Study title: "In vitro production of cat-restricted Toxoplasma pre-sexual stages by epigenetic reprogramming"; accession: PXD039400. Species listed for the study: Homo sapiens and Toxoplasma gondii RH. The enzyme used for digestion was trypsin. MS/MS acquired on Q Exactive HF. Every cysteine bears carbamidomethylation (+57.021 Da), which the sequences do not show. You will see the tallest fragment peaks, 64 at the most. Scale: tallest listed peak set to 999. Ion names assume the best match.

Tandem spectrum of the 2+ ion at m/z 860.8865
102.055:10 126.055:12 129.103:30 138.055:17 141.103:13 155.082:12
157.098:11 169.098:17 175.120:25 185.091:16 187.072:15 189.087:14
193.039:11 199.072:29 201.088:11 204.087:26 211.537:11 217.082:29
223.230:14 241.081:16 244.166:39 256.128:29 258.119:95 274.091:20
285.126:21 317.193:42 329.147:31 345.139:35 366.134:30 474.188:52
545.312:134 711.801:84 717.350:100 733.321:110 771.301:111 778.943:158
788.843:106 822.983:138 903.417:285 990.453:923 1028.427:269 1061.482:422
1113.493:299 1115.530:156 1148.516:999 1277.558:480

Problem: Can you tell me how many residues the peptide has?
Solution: Residue count: 17.

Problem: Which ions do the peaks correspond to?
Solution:
mz,ion
1148.516,y12
990.453,y10
1277.558,y13
1061.482,y11
903.417,y9
717.350,y7
317.193,y3
345.139,SEQ internal
217.082,SE internal
199.072,SE-H2O internal
175.120,y1
169.098,b2-H2O
187.072,GE internal
189.087,SE-CO internal
201.088,EA internal
102.055,imm E

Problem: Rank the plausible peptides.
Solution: VSEQESASGEGDVEAAR [99%]